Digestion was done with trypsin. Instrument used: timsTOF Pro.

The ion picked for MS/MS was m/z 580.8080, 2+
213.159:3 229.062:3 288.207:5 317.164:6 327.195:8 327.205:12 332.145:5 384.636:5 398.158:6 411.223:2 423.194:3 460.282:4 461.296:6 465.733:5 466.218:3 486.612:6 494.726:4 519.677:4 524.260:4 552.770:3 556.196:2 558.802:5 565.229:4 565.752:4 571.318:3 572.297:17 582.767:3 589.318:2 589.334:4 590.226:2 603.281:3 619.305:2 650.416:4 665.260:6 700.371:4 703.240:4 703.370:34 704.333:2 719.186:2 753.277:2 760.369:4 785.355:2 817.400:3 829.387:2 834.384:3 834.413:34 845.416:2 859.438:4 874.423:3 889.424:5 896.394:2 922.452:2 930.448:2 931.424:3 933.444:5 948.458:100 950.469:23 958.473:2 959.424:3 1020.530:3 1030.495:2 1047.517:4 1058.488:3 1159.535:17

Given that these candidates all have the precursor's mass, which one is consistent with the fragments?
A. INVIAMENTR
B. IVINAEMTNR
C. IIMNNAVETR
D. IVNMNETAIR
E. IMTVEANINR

The answer is D, IVNMNETAIR. The b and y ions that match come to 4 for A, 4 for B, 2 for C, 11 for D and 2 for E.

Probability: 0.99
Annotated peaks: 288.207 (y2), 460.282 (y4), 589.334 (y5), 703.370 (y6), 834.413 (y7), 948.458 (y8), 1047.517 (y9), 524.260 (y9^2+), 213.159 (b2), 327.205 (b3), 572.297 (b5), 571.318 (y5-H2O), 817.400 (y7-NH3), 930.448 (y8-H2O), 931.424 (y8-NH3), 465.733 (y8-H2O^2+), 466.218 (y8-NH3^2+), 1030.495 (y9-NH3), 785.355 (b7-NH3)